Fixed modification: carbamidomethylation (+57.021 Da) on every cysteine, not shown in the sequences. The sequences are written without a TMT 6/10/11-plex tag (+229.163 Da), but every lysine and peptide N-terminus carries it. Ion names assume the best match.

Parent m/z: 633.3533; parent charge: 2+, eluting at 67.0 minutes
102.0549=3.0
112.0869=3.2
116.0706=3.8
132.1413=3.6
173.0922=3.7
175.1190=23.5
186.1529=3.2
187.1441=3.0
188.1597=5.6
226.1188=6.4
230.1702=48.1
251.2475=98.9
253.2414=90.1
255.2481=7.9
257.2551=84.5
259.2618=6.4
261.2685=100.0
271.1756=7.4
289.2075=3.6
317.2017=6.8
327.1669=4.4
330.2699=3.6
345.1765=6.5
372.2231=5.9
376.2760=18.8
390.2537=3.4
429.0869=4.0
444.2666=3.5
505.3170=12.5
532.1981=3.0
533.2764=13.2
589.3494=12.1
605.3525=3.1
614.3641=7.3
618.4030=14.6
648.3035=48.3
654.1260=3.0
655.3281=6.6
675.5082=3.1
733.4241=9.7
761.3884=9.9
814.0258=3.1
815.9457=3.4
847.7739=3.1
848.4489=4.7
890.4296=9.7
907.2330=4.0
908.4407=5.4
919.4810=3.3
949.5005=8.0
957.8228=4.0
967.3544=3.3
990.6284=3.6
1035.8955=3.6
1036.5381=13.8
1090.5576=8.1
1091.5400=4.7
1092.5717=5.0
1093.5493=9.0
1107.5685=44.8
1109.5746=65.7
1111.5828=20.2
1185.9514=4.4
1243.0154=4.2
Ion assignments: [(648.30, "b4"), (230.17, "tag ion"), (376.28, "y1"), (618.40, "y3"), (533.28, "b3"), (505.32, "y2"), (761.39, "b5"), (890.43, "b6"), (733.42, "y4"), (949.50, "y6"), (317.20, "b1"), (848.45, "y5"), (289.21, "a1"), (390.25, "a2"), (102.05, "imm E")]
Putative peptide: STDDIEK
Chance of being right: 99%
Other possibilities: nothing close
Elemental formula: C48[13C]8H94N10[15N]2O20
Calculated mass: 1264.6916 Da
Matched intensity: 23%
Observed mass: 1264.692 Da
Order not shown by the fragments: none

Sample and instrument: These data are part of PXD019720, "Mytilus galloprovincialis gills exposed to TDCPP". This sample is of Mytilus galloprovincialis origin. Conditions of this sample: run type: fraction series; material: gills; mixed conditions: control, solvent control (acetone) and TDCPP 10 µg/L at 7 and 28 days; extract: high pH reversed-phase peptide fraction; fraction: fraction 1. Protein cleavage by trypsin. Which instrument? LTQ Orbitrap Elite.